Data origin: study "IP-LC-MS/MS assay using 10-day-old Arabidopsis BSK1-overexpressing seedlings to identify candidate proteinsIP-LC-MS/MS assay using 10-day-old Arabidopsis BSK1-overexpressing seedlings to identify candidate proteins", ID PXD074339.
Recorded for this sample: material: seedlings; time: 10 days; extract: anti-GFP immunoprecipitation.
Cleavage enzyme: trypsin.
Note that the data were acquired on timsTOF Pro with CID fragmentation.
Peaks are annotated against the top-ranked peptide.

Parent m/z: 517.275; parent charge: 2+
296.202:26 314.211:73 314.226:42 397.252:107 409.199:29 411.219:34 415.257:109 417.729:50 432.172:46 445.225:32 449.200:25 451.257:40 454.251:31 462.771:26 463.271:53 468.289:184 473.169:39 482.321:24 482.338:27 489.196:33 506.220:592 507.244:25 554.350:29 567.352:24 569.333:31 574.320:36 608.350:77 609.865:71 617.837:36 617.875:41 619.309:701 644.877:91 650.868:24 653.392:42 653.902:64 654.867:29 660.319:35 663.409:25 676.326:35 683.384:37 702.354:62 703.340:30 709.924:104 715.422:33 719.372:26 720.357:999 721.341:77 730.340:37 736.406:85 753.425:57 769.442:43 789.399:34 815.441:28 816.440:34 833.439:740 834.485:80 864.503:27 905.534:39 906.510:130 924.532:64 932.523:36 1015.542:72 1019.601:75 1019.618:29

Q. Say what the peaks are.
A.
449.200  y3+
506.220  y4+
619.309  y5+
720.357  y6+
833.439  y7+
932.523  y8+
314.211  b3+
415.257  b4+
432.172  y3-NH3+
489.196  y4-NH3+
702.354  y6-H2O+
703.340  y6-NH3+
815.441  y7-H2O+
296.202  b3-H2O+
397.252  b4-H2O+
567.352  b6-H2O+

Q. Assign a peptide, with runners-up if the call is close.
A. TVITLGC(cam)NR (almost certain)

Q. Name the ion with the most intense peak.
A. Assignment for m/z 720.357: y6+, i.e. the last 6 residues (TLGCNR), charge 1+.

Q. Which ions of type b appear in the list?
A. b3 and b4.